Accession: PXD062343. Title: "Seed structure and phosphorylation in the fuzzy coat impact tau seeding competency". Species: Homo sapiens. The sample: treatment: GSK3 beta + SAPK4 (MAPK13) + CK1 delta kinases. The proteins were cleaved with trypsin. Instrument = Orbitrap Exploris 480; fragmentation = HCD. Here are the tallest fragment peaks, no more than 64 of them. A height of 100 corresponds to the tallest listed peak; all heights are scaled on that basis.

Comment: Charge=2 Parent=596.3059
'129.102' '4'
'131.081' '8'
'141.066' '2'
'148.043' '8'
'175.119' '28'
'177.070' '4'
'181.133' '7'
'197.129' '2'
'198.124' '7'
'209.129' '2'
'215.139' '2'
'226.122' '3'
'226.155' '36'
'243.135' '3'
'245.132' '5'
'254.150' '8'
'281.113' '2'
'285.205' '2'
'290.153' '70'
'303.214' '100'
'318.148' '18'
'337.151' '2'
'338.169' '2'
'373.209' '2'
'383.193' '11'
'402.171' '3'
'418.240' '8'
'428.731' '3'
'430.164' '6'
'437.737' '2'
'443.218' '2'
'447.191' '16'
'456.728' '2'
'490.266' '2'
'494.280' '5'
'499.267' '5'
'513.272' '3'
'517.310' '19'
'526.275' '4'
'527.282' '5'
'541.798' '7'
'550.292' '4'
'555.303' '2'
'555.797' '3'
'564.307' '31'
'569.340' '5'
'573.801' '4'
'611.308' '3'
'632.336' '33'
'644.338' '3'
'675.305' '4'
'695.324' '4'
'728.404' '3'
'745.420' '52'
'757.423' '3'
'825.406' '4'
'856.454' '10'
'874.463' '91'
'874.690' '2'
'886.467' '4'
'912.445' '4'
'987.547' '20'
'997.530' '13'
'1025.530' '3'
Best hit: [+57.0215]-M[+15.9949]LELDVDKR (fairly high, 90%)
Calculated mass: 1190.5965 Da; Explained intensity: 74%; Species: Homo sapiens; Order not shown by the fragments: none
Peak annotations: y1 175.119, a1 177.070, internal-LE-CO 215.139, internal-LE 243.135, b2-CH4SO 254.150, y2-H2O 285.205, a2 290.153, y2 303.214, b2 318.148, b3-CH4SO 383.193, y3 418.240, y7-H2O 2+ 428.731, y7 2+ 437.737, b3 447.191, y8 2+ 494.280, y4 517.310, p-CH4SO 2+ 564.307, b5-CH4SO 611.308, y5 632.336, b5 675.305, y6 745.420, y7-H2O 856.454, y7 874.463, y8 987.547